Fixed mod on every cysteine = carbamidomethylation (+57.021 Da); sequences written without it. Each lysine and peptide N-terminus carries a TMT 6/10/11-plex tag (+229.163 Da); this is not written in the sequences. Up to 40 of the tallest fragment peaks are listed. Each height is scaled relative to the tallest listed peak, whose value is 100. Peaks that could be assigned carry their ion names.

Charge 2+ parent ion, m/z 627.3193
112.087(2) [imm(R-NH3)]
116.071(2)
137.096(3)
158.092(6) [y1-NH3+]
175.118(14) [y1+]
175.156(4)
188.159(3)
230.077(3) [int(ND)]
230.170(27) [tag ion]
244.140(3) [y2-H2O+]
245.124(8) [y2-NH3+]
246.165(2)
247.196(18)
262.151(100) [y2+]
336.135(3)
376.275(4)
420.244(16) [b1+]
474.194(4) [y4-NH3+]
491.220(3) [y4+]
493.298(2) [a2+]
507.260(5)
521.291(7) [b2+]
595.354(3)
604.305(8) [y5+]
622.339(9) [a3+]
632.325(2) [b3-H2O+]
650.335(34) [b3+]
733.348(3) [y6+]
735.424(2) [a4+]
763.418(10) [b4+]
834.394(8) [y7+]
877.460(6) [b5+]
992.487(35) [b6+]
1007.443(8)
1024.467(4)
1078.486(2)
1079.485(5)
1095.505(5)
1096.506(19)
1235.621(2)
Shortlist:
- W(kyn)TEINDSR | 0.90
Calculated mass: 1252.6251 Da; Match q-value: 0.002; From protein: FAST kinase domain-containing protein 4 (Tbrg4, Q91YM4); Protein's organism: Mus musculus; Observed mass: 1252.624 Da; Order not shown by the fragments: none

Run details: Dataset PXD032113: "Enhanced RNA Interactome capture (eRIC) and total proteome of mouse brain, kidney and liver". Derived from Mus musculus. Conditions of this sample: strain: C57BL/6J; genotype: wild type. Enzyme: trypsin. Data were collected on Orbitrap Fusion Lumos.